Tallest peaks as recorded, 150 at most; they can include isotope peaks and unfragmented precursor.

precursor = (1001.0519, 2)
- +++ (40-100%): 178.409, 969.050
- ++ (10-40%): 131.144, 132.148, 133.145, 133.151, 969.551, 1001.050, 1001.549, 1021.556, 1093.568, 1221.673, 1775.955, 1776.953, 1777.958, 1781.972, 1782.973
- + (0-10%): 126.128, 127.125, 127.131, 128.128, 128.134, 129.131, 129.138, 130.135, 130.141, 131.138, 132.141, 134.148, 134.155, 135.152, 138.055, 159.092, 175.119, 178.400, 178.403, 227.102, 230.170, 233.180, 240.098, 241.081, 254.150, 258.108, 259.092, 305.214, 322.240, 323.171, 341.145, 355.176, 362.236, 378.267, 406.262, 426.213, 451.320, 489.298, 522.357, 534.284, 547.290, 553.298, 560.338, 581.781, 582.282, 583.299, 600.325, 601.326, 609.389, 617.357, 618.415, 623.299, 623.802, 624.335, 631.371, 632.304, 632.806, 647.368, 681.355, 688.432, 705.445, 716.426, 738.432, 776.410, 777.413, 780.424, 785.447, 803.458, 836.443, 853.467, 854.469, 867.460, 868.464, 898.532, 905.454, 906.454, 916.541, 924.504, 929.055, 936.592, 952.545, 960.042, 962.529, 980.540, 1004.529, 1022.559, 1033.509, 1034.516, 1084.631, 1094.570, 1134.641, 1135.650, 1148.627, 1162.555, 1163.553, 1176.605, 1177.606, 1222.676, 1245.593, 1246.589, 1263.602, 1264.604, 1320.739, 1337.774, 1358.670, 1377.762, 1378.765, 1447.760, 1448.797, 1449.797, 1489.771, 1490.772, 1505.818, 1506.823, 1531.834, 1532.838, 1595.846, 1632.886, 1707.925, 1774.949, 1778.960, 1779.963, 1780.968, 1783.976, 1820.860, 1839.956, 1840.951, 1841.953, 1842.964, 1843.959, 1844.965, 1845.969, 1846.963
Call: (tmtpro)-TM(ox)AGVSLPAPGVPAWAR
Reliability: 99%
Other possibilities: none found
Calculated monoisotopic mass: 2000.0838 Da
Precursor mass error: +2.7 ppm
Cleavages seen: 11 of 16
Taxon: Homo sapiens
Residues whose order the peaks leave open: P10-V12, P13-A16
Peaks accounted for: 126.13 [reporter]; 127.13 [reporter]; 127.13 [reporter]; 128.13 [reporter]; 128.13 [reporter]; 129.13 [reporter]; 129.14 [reporter]; 130.14 [reporter]; 130.14 [reporter]; 131.14 [reporter]; 131.14 [reporter]; 132.14 [reporter]; 132.15 [reporter]; 133.15 [reporter]; 133.15 [reporter]; 134.15 [reporter]; 134.16 [reporter]; 135.15 [reporter]; 159.09 [Imm-W]; 175.12 [y1]; 254.15 [int PGV]; 305.21 [whole tag]; 323.17 [int PAPG]; 355.18 [int PAW]; 378.27 [a1]; 406.26 [b1]; 426.21 [int PAWA]; 489.30 [b2-CH4SO]; 553.30 [b2]; 560.34 [b3-CH4SO]; 583.30 [y5-NH3]; 600.33 [y5]; 601.33 [y5 iso1]; 617.36 [b4-CH4SO]; 624.34 [b3]; 681.36 [b4]; 716.43 [b5-CH4SO]; 780.42 [b5]; 803.46 [b6-CH4SO]; 836.44 [y8-NH3]; 853.47 [y8]; 854.47 [y8 iso1]; 867.46 [b6]; 868.46 [b6 iso1]; 916.54 [b7-CH4SO]; 924.50 [y9]; 952.55 [a7]; 962.53 [b7-H2O]; 969.05 [precursor-CH4SO^2]; 969.55 [precursor-CH4SO^2 iso1]; 980.54 [b7]; 1001.05 [precursor^2]; 1001.55 [precursor^2 iso1]; 1004.53 [y10-NH3]; 1021.56 [y10]; 1022.56 [y10 iso1]; 1084.63 [b9-CH4SO]; 1134.64 [y11]; 1135.65 [y11 iso1]; 1148.63 [b9]; 1221.67 [y12]; 1222.68 [y12 iso1]; 1320.74 [y13]; 1337.77 [b12-CH4SO]; 1377.76 [y14]; 1378.77 [y14 iso1]; 1448.80 [y15]; 1449.80 [y15 iso1]; 1531.83 [y16-CH4SO]; 1532.84 [y16-CH4SO iso1]; 1595.85 [y16]
Probable second peptide in the scan: (tmtpro)-NDIEEQETLLGTIM(ox)PEEESAK(tmtpro) [z=3] - 451.32 [y1]; 522.36 [y2]; 534.28 [b2]; 609.39 [y3]; 647.37 [b3]; 738.43 [y4]; 776.41 [b4]; 905.45 [b5]; 1033.51 [b6]; 1093.57 [y7]; 1162.56 [b7]; 1263.60 [b8]; 1489.77 [b10]

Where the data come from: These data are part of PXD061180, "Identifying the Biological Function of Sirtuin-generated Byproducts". Sample organism: Homo sapiens. Digestion: trypsin. Mass spectrometer Orbitrap Fusion Lumos, fragmentation HCD.